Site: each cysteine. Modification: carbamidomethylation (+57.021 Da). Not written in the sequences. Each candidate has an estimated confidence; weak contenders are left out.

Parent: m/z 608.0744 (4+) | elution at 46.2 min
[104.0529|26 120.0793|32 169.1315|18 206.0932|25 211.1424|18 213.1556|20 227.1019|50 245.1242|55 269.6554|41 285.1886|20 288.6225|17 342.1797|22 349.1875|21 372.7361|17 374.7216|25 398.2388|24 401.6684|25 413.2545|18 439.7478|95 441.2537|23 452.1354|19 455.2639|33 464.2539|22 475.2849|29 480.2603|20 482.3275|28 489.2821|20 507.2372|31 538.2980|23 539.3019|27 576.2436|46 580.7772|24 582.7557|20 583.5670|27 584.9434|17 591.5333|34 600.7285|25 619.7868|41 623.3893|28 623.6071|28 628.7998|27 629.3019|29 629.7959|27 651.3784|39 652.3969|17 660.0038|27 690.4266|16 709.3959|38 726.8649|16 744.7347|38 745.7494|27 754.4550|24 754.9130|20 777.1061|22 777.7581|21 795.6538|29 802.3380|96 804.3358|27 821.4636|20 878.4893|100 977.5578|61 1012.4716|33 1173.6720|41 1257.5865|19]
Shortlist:
* AVVHGILMGVPVPFPIPEPDGCK (confidence 90%)
Modified residues: only the fixed ones; Formula: C112H177N27O29S2; Cleavages seen: 9 of 22; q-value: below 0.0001; Organism: Homo sapiens; Neutral mass: 2428.268 Da
Marked peaks: imm. M = 104.0529, imm. F = 120.0793, y_5++ = 288.6225, int PFP = 342.1797, y_7++ = 401.6684, b_9++ = 439.7478, int PFPI = 455.2639, b_5 = 464.2539, b_10++ = 489.2821, int PVPFP = 538.2980, y_5 = 576.2436, y_11-H2O++ = 619.7868, y_11++ = 628.7998, y_11++ 13C = 629.3019, b_7 = 690.4266, b_14++ = 709.3959, y_13++ = 726.8649, y_7 = 802.3380, b_8 = 821.4636, b_9 = 878.4893, b_10 = 977.5578, y_9 = 1012.4716, b_12 = 1173.6720

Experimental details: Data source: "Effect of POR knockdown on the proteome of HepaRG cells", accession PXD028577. The sample analysed here came from Homo sapiens. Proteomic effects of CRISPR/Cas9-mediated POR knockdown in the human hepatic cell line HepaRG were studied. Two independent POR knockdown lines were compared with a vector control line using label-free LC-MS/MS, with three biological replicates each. Sample conditions: strain: HepaRG; material: differentiated HepaRG cells. Protease: trypsin. The data come from 6550 iFunnel Q-TOF LC/MS.